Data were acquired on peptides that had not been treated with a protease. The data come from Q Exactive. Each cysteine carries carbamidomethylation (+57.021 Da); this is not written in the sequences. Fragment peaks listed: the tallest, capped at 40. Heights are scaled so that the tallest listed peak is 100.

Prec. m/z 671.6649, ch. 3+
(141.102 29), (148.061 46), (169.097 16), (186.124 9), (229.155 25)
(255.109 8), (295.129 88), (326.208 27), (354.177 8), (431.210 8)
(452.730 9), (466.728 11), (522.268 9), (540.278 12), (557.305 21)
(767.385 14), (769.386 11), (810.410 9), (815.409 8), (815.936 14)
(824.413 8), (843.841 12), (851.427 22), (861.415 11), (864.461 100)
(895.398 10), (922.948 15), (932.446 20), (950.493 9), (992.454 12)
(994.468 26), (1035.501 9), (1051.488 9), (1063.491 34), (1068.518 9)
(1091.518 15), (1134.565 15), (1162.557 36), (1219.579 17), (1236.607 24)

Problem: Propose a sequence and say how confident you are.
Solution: APSEERVYMVGKANSVFE [0.99]

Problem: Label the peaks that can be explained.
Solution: 141.102 a2; 148.061 y1; 169.097 b2; 186.124 int(GK); 295.129 y2; 466.728 b8(2+); 769.386 b7; 851.427 y8; 922.948 y16(2+); 932.446 b8; 950.493 y9; 1063.491 b9; 1134.565 a10; 1162.557 b10; 1219.579 b11

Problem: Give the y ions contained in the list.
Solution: y1, y2, y8, y9 and y16.

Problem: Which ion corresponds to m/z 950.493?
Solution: m/z 950.493: y9, the last 9 residues (VGKANSVFE), charge 1+.